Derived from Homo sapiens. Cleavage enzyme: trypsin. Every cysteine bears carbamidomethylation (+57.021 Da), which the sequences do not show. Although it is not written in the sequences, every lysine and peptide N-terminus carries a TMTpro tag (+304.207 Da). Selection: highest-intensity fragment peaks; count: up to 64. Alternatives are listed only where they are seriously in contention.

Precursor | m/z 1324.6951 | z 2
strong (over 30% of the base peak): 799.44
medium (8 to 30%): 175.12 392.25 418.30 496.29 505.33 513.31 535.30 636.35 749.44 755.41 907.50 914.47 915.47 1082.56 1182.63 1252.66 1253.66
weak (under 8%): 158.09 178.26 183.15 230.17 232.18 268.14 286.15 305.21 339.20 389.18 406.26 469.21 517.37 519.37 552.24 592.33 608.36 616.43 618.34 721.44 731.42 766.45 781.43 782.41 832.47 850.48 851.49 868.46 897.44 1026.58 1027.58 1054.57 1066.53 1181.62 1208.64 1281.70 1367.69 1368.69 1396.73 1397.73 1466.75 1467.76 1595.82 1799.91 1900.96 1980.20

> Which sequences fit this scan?
TETITGFQVDAVPAN[Deamidated]GQTPIQR
Confidence: 99%

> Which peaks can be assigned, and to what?
158.09 [y1-NH3] | 175.12 [y1] | 286.15 [y2-NH3] | 305.21 [tag ion] | 339.20 [int PIQ] | 406.26 [b1] | 469.21 [int PAN[Deamidated]GQ] | 496.29 [y4-NH3] | 513.31 [y4] | 535.30 [b2] | 608.36 [a3] | 618.34 [b3-H2O] | 636.35 [b3] | 721.44 [a4] | 731.42 [b4-H2O] | 749.44 [b4] | 781.43 [y7-H2O] | 782.41 [y7-NH3] | 799.44 [y7] | 832.47 [b5-H2O] | 850.48 [b5] | 897.44 [y8-NH3] | 907.50 [b6] | 914.47 [y8] | 915.47 [y8 13C] | 1026.58 [a7] | 1054.57 [b7] | 1082.56 [y10] | 1181.62 [y11] | 1182.63 [b8] | 1252.66 [y12] | 1281.70 [b9] | 1367.69 [y13] | 1368.69 [y13 13C] | 1396.73 [b10] | 1397.73 [b10 13C] | 1466.75 [y14] | 1467.76 [b11]